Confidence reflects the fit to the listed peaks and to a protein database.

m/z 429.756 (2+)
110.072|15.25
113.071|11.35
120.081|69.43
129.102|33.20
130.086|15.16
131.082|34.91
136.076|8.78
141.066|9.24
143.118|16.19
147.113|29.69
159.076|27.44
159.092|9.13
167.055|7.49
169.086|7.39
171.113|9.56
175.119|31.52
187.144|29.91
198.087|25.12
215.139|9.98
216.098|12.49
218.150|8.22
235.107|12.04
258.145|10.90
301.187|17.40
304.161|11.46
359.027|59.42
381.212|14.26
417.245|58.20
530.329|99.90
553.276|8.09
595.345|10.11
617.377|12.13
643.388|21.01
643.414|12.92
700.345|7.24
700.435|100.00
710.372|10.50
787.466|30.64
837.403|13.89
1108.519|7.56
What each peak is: 175.119 [y1], 304.161 [y2], 417.245 [y3], 530.329 [y4], 643.414 [y5], 700.435 [y6], 787.466 [y7], 159.076 [b2], 216.098 [b3], 141.066 [b2-H2O], 198.087 [b3-H2O], 131.082 [a2], 143.118 [GL-CO internal], 171.113 [GL internal], 258.145 [SGL internal]
Proposed peptides:
#1 ASGLLLER (almost certain)
Calculated monoisotopic mass: 857.4971 Da
Matched intensity: 52%
Protein match: Methyltransferase-like 26 (METTL26, Q96S19)
Protein positions: 181-188

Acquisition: The analysed material came from Homo sapiens. Digestion: trypsin. The instrument was Q Exactive HF. Processing: isotope clusters collapsed and converted to charge 1; other peaks left as measured.